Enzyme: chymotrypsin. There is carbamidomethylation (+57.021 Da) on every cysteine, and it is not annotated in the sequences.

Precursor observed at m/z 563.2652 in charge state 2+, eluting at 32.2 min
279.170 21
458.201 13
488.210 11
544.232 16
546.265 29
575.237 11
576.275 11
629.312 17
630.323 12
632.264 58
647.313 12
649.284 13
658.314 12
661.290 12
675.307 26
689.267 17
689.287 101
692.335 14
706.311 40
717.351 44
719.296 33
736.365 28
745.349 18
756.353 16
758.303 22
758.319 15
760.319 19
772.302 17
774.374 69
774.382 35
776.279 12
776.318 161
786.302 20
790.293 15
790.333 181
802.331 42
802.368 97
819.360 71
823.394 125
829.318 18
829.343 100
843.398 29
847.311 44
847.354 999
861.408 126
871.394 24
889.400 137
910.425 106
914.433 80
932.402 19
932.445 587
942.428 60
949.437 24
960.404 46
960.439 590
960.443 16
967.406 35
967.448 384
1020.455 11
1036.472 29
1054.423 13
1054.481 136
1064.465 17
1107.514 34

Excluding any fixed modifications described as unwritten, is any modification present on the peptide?
No, nothing to report.

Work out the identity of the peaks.
y2 = 279.17, y6 = 736.37, y7 = 823.39, y8 = 910.43, y9 = 967.45, y10 = 1054.48, b6 = 546.27, b7 = 675.31, b8 = 790.33, b9 = 847.35, b10 = 960.44, y9-H2O = 949.44, y10-H2O = 1036.47, b9-H2O = 829.34, b10-H2O = 942.43, a7 = 647.31, a9 = 819.36, a10 = 932.45, REDG internal = 458.20, SRED internal = 488.21

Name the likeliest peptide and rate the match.
ASGSSREDGIF, probability 99%